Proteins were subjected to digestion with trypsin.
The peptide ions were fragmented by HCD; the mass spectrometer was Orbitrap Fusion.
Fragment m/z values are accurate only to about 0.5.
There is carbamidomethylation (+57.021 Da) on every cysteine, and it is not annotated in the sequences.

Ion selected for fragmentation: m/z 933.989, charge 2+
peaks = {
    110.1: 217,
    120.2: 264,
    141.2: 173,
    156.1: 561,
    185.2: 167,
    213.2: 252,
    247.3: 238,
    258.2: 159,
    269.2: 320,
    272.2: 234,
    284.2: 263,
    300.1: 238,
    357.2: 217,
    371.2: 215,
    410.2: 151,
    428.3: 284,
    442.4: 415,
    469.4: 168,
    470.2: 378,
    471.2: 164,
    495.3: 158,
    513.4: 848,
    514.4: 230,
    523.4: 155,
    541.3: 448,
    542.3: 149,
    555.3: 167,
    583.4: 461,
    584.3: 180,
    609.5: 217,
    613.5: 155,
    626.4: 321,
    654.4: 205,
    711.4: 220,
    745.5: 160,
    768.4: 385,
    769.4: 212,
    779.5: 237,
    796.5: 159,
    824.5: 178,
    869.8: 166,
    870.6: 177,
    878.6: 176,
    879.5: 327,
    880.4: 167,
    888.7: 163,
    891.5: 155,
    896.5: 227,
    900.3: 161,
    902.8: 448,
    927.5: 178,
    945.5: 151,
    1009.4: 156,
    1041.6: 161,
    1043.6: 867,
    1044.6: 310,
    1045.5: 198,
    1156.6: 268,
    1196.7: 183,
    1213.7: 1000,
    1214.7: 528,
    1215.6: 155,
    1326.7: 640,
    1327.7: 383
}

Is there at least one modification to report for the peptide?
Modifications to report: none.

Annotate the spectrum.
y1 +H (156.1), y2 +L (269.2), y4 +SL (469.4), y5 +N (583.4), y7 +GQ (768.4), y8 +Q (896.5), y9 +F (1043.6), y11 +GL (1213.7), y12 +L (1326.7), b3 +APD (284.2), b4 +S (371.2), b5 +G (428.3), b6 +L (541.3), b7 +L (654.4), b9 +GL (824.5), y8-NH3 (879.5), y11-NH3 (1196.7), b5-H2O (410.2), a2 (141.2), a7 (626.4), a9 (796.5), a6 or y9-H2O++ (513.4), y6 or b8 (711.4), y10 or b12 (1156.6), imm H (110.1), imm F (120.2), b6 iso1 (542.3), y5 iso1 (584.3), y7 iso1 (769.4), y8-NH3 iso1 (880.4), y9 iso1 (1044.6), y11 iso1 (1214.7), y12 iso1 (1327.7)

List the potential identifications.
#1 APDSGLLGLFQGQNSLLH: very high

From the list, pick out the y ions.
y1, y2, y4, y5, y7, y8, y9, y11 and y12.